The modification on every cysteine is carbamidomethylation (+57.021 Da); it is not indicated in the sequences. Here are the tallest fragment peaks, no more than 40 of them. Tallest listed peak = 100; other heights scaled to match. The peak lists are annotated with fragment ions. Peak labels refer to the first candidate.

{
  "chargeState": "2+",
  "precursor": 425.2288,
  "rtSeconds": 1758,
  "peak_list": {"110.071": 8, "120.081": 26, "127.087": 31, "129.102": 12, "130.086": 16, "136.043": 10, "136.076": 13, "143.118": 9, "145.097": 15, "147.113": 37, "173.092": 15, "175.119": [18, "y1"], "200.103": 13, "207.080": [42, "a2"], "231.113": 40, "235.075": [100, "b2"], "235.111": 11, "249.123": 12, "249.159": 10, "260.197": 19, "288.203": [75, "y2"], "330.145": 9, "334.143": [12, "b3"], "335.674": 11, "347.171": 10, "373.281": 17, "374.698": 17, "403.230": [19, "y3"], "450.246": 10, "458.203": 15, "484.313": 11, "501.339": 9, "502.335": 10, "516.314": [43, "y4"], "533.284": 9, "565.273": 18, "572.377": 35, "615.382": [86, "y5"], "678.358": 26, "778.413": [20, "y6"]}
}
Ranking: {"AM(diox)VLDLR": "very likely"}
PTMs: dioxidation on M2
Calculated mass: 848.4426 Da
Precursor error: +0.5 ppm
Intensity explained: 45%
Cleavages seen: 6 of 6
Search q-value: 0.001
Neutral mass: 848.443 Da

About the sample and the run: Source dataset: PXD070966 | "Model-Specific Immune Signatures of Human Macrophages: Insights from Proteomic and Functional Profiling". The sample originates from Homo sapiens. Recorded for this sample: material: PBMC-derived macrophages; treatment: IFN-gamma; dose: 10 ng/mL; time: 48 h; medium: RPMI-1640 with 5% human serum and M-CSF. Digestion of the proteins employed trypsin. Acquisition details: instrument Orbitrap Exploris 480, fragmentation HCD.